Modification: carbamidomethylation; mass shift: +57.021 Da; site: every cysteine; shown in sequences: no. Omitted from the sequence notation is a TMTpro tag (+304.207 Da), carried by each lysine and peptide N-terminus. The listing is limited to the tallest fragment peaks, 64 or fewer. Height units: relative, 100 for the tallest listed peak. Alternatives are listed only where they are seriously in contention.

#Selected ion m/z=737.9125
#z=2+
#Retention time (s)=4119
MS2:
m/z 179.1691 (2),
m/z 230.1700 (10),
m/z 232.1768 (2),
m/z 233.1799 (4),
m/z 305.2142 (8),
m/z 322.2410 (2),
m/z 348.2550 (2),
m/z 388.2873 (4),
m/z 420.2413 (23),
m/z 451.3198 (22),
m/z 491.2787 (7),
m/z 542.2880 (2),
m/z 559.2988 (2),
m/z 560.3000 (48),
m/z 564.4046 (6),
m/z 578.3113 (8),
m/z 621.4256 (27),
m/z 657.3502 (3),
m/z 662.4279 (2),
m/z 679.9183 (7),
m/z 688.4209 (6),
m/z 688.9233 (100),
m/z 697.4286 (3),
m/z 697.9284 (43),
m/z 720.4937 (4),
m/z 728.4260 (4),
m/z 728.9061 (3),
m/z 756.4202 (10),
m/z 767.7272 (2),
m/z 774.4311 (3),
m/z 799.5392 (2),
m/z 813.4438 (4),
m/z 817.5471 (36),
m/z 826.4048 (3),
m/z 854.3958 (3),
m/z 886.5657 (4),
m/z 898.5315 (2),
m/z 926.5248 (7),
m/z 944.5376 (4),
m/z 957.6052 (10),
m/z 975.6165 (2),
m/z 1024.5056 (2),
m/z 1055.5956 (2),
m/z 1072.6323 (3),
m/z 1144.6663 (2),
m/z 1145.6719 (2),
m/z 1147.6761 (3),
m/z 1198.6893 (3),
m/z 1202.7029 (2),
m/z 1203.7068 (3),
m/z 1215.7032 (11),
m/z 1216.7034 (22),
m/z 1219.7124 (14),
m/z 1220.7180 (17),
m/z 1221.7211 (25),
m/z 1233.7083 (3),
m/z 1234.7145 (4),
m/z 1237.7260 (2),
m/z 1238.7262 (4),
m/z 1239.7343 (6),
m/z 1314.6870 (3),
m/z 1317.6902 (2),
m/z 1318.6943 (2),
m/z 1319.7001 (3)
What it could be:
1. DAS[Phospho]PVGLK (prob. 99%)
PTMs: phosphorylation on S3 | Formula: C50[13C]14H110N11[15N]4O21P | Calculated monoisotopic mass: 1473.8089 Da | Share of listed intensity explained: 56% | Bonds covered: 7 of 7 | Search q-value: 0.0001 | Species: Mus musculus | Precursor neutral mass: 1473.810 Da
What each peak is: 451.32 is y1 | 564.40 is y2 | 621.43 is y3 | 720.49 is y4 | 817.55 is y5 | 420.24 is b1 | 491.28 is b2 | 854.40 is b5 | 1024.51 is b7 | 886.57 is y6-H3PO4 | 957.61 is y7-H3PO4 | 560.30 is b3-H3PO4 | 657.35 is b4-H3PO4 | 756.42 is b5-H3PO4 | 813.44 is b6-H3PO4 | 926.52 is b7-H3PO4 | 826.40 is a5 | 688.92 is parent-H3PO4^2+ | 728.91 is parent-H2O^2+ | 305.21 is intact tag

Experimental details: Sample origin: Mus musculus. The sample: material: whole brain; time: postnatal day 21; extract: phosphopeptide immunoaffinity enrichment. Digestion enzyme: trypsin. Acquired on Orbitrap Fusion with HCD.